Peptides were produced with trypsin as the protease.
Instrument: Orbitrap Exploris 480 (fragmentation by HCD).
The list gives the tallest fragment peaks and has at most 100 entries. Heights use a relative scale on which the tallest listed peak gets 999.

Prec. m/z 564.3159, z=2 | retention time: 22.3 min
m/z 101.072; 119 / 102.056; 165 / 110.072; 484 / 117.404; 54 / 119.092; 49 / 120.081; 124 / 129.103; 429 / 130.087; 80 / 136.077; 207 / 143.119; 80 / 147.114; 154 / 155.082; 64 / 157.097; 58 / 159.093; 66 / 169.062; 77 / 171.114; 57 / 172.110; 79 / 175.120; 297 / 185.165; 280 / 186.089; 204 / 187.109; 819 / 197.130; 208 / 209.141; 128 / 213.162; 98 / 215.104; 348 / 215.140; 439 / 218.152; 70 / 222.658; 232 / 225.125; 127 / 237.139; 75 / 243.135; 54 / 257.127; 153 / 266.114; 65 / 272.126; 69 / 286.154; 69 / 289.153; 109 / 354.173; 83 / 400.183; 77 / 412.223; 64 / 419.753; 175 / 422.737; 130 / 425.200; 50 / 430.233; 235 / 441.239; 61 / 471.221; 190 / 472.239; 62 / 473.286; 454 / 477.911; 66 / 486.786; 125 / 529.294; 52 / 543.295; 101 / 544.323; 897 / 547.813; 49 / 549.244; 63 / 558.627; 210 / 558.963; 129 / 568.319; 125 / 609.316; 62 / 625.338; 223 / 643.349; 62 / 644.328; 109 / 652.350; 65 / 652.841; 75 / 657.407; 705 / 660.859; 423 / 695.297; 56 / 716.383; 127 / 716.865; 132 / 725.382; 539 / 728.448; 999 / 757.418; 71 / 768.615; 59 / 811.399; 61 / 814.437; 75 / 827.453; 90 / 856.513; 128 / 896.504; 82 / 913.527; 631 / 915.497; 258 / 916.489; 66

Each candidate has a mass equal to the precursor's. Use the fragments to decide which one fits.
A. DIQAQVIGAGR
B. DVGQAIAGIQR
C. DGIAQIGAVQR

Which one? B, DVGQAIAGIQR. Counting the matched b and y ions gives 2 for A, 10 for B and 2 for C.

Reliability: very high
Peak annotations: 101.072 is Q immonium | 175.120 is y1 | 187.109 is a2 | 215.104 is b2 | 257.127 is internal GQA | 272.126 is b3 | 286.154 is y2-NH3 | 400.183 is b4 | 471.221 is b5 | 473.286 is y4 | 544.323 is y5 | 657.407 is y6 | 728.448 is y7 | 896.504 is y9-NH3 | 913.527 is y9